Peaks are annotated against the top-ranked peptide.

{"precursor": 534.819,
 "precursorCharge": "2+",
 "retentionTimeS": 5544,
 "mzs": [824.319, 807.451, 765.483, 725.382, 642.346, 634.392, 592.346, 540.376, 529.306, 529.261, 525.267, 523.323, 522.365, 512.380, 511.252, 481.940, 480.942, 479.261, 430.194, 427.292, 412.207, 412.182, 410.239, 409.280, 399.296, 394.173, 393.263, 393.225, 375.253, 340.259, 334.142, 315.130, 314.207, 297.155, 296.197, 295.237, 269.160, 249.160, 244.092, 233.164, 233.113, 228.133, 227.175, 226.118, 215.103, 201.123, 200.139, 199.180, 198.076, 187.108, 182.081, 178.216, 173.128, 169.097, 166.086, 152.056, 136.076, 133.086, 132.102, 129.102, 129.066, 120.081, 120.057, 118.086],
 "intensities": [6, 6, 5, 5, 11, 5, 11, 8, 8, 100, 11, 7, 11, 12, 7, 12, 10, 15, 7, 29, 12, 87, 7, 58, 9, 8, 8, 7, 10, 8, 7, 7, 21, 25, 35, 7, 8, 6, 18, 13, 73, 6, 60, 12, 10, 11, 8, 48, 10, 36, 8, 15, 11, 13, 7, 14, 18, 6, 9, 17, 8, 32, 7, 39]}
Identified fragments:
y1 +V: 118.086
y2 +D: 233.113
y6: 529.261
y7 +L: 642.346
b2 +LL: 227.175
b3 +L: 340.259
b4 +S: 427.292
b5 +L: 540.376
b8 +PAG: 765.483
y2-H2O: 215.103
y6-H2O: 511.252
b4-H2O: 409.280
b5-H2O: 522.365
a2: 199.180
a4: 399.296
a5: 512.380
internal-AG: 129.066
internal-PA: 169.097
internal-LS-CO: 173.128
internal-LS: 201.123
internal-PAG: 226.118
internal-GAD: 244.092
internal-LLS-H2O: 296.197
internal-PAGA: 297.155
internal-LLS: 314.207
internal-AGAD: 315.130
internal-PAGAD: 412.182
Top candidate: LLLSLPAGADV [99%]
Mods: none; Monoisotopic mass: 1067.6227 Da; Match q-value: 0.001; From protein: Glypican-6 (GPC6, Q9Y625); Protein positions: 15-25; Precursor neutral mass: 1067.623 Da; Residues the ladder does not order: P6-G8

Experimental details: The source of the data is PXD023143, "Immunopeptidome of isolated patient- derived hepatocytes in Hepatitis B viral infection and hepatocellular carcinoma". The analysed material came from Homo sapiens. Recorded for this sample: extract: HLA-I bound peptides (immunoprecipitation). Protease: none. The fragmentation method was HCD, and the measurements were made on Orbitrap Fusion Lumos.